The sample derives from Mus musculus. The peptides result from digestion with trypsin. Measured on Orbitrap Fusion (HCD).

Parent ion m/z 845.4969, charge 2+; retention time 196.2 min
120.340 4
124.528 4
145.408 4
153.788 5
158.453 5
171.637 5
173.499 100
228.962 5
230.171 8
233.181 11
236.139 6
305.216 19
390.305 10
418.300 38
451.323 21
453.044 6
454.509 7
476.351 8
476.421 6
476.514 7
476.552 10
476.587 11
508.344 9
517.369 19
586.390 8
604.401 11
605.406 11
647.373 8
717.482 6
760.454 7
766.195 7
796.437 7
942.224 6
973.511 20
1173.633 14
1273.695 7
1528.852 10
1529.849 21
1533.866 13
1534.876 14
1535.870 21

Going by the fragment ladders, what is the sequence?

Precursor (2+) at m/z 845.4969: neutral mass 1688.979 Da.

Reading from the C-terminal end, the y series starts at water plus a proton (19.018):
y1 451.323: +432.305 = K(+304.21)
y2 508.344: +57.021 = G
y? 973.511: +465.167 = an open gap
y? 1173.633: +200.122 = a gap that may be L/I + S, or T + V (this step gives no order)
Remaining mass between the last y ion and MH+: 516.35 = a gap that may be L/I + V, after taking off the terminal +304.21 (this step gives no order)

Series: b; read from: N-terminus; start: a proton (1.007):
b1 418.300: +417.293 = L/I with the terminal +304.21
b2 517.369: +99.069 = V
b3 604.401: +87.032 = S
b4 717.482: +113.081 = L/I

These singly charged ions give only part of the sequence: (tmtpro)-LVSL{465.167}GK(tmtpro). Leu and Ile weigh the same, so both are written L.

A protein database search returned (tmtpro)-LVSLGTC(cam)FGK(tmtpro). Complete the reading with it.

GTC(cam)F accounts for the 465.167 gap (calc. 465.168).
Whole peptide: calculated 1688.978 Da, measured 1688.979.

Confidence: 0.99
Ion assignments: y1 (451.323) | y2 (508.344) | y6 (973.511) | y8 (1173.633) | b1 (418.300) | b2 (517.369) | b3 (604.401) | b4 (717.482) | b3-H2O (586.390) | a1 (390.305) | intact tag (305.216)